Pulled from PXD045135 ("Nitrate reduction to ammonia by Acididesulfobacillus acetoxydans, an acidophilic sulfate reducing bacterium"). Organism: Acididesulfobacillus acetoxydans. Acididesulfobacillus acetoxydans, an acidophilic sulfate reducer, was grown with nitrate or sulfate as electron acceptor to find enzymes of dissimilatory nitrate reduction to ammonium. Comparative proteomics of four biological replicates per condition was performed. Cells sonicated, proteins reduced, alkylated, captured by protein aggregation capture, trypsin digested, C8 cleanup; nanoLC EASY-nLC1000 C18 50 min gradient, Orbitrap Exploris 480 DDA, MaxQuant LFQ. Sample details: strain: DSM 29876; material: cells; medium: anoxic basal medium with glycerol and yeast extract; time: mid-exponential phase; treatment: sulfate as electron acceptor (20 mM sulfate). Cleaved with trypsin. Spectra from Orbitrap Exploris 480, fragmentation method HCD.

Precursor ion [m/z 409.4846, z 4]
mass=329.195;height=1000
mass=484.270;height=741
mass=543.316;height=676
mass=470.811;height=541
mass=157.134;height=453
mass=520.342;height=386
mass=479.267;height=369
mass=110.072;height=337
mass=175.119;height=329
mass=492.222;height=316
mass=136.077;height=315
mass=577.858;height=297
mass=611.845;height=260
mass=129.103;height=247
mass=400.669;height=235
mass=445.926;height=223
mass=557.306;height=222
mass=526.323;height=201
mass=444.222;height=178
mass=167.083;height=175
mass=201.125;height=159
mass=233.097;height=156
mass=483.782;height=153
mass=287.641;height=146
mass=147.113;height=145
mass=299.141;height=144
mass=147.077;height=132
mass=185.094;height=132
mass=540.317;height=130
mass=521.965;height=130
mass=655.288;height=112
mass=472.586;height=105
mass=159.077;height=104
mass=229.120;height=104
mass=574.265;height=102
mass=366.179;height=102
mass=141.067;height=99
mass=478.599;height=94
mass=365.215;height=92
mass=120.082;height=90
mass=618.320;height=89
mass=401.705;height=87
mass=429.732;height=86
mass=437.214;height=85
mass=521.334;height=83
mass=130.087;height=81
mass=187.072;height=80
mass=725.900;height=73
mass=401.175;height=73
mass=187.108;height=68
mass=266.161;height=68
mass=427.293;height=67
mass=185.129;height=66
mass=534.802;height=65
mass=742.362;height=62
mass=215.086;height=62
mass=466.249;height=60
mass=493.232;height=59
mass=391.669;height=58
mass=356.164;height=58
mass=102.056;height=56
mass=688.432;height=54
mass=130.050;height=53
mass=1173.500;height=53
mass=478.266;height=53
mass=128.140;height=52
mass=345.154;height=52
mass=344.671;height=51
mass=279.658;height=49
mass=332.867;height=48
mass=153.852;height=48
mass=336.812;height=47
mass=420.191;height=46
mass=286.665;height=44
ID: AIDLHKVEAQQARR, probability 99%
Chemical formula: C69H119N25O21
Theoretical neutral mass: 1633.9012 Da
Precursor error: +4.9 ppm
Bonds covered: 9 of 13
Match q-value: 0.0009
From protein: DNA topoisomerase 1 (topA, A0A8S0X0G0)
Organism: Acididesulfobacillus acetoxydans
Precursor neutral mass: 1633.909 Da
Order not fixed by the main ion series: A9-R13
Fragment assignments: 102.056 = E immonium; 110.072 = H immonium; 157.134 = a2; 175.119 = y1; 185.129 = b2; 365.215 = y6 2+; 366.179 = internal DLH; 429.732 = y7 2+; 445.926 = y11 3+; 479.267 = y8 2+; 484.270 = y12 3+; 521.965 = y13 3+; 534.802 = y9-NH3 2+; 543.316 = y9 2+; 611.845 = y10 2+; 725.900 = y12 2+